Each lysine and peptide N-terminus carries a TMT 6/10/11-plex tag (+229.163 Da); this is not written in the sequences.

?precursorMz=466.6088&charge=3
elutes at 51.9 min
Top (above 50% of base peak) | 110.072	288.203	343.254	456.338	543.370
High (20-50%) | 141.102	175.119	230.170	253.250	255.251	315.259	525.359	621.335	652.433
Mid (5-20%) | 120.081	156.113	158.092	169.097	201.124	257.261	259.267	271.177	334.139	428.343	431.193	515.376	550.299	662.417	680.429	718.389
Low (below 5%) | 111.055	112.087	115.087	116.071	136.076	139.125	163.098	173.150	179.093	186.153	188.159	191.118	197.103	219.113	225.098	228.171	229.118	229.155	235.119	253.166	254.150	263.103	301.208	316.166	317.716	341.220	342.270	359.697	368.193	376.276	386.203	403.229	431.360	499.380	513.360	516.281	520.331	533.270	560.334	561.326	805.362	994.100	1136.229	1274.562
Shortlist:
* LLSHPAFDLR	99%
Error: +1.1 ppm | Cleavages seen: 9 of 9 | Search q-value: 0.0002 | Source protein: Puromycin-sensitive aminopeptidase (KIW84_070865, A0A9D4ZV57) | Measured neutral mass: 1396.805 Da | Residues the ladder does not order: none
Peak annotations: {"110.072": "imm H", "112.087": "imm R-NH3", "120.081": "imm F", "141.102": "internal PA-CO", "158.092": "y1-NH3", "169.097": "internal PA", "175.119": "y1", "191.118": "internal AF-CO", "197.103": "internal SH-CO", "201.124": "internal LS", "219.113": "internal AF", "225.098": "internal SH", "229.118": "internal DL", "230.170": "cleaved tag", "235.119": "internal HP", "263.103": "internal FD", "271.177": "y2-NH3", "288.203": "y2", "315.259": "a1", "316.166": "internal PAF", "334.139": "internal AFD", "343.254": "b1", "359.697": "y6++", "386.203": "y3-NH3", "403.229": "y3", "428.343": "a2", "431.193": "internal PAFD", "456.338": "b2", "515.376": "a3", "525.359": "b3-H2O", "533.270": "y4-NH3", "543.370": "b3", "550.299": "y4", "621.335": "y5", "652.433": "a4", "662.417": "b4-H2O", "680.429": "b4", "718.389": "y6"}

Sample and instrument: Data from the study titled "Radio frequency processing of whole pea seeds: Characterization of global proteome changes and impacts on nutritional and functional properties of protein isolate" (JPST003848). Sample species: Lathyrus oleraceus subsp. oleraceus. Experimental condition: material: seed protein isolate. Digestion enzyme: trypsin. MS instrument: Q Exactive.